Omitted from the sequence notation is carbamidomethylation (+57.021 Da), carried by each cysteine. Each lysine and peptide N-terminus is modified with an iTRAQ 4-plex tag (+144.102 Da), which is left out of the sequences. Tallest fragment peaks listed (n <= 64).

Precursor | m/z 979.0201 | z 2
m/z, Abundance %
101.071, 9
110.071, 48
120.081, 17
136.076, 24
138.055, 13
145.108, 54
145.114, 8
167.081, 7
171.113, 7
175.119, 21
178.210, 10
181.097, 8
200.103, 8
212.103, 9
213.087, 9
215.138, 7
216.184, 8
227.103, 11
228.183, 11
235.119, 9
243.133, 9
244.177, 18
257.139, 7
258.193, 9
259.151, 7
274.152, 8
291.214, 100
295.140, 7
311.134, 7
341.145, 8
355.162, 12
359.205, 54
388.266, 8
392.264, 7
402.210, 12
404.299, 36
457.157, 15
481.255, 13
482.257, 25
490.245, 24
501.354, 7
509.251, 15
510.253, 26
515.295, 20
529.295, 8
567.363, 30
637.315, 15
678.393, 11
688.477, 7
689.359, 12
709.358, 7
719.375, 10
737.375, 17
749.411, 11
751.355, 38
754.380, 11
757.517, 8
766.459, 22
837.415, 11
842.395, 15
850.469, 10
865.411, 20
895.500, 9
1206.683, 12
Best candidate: VN(deam)MFNPTLEAQYIK
Posterior probability: 99%
Also possible: none found
Modified residues: deamidation on N2 | Monoisotopic mass: 1956.0270 Da | Share of listed intensity explained: 49% | Organism: Mus musculus
Ion assignments: 101.071 Q immonium; 120.081 F immonium; 136.076 Y immonium; 145.108 tag ion; 200.103 internal AQ; 212.103 internal NP; 215.138 internal TL; 216.184 a1; 243.133 internal LE; 244.177 b1; 291.214 y1; 359.205 b2; 404.299 y2; 490.245 b3; 567.363 y3; 637.315 b4; 678.393 y4-NH3; 751.355 b5; 766.459 y5; 895.500 y6; 1206.683 y9

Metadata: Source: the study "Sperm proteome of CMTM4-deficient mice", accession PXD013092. The sample under study is from Mus musculus. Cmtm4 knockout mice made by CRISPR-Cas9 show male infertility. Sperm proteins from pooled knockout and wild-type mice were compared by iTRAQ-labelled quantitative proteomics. Experimental condition: material: sperm; itraq mix: Cmtm4 knockout and wild type. The sample was digested using trypsin. Spectrometer: Q Exactive.